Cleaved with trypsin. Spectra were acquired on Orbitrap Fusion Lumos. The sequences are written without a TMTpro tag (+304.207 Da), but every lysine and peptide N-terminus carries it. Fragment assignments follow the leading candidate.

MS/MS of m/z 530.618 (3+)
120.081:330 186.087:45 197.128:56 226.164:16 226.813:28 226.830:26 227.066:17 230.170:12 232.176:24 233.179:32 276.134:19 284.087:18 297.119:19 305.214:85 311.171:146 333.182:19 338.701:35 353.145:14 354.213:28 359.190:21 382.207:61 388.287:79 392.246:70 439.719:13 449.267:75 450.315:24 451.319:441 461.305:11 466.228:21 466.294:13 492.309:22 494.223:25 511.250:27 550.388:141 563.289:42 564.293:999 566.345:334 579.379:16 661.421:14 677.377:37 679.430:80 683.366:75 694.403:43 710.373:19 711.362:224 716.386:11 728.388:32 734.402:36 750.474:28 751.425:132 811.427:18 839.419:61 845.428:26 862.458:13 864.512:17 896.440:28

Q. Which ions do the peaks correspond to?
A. imm. F 120.081; int. QG 186.087; y1++ 226.164; int. FQ 276.134; whole tag 305.214; y3-H2O++ 338.701; b1 392.246; b2 449.267; y1 451.319; b3 564.293; y2 566.345; y3-NH3 677.377; a4 683.366; y3 694.403; b4 711.362; y4-NH3 734.402; y4 751.425; a5 811.427; b5 839.419; y5-NH3 862.458; b6 896.440

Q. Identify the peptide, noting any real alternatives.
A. SGDFQGQDK (0.99)

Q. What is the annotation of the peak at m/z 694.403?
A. Ion: y3. m/z: 694.403. Corresponds to the last 3 residues (QDK), charge 1+.

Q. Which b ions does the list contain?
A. b1, b2, b3, b4, b5 and b6.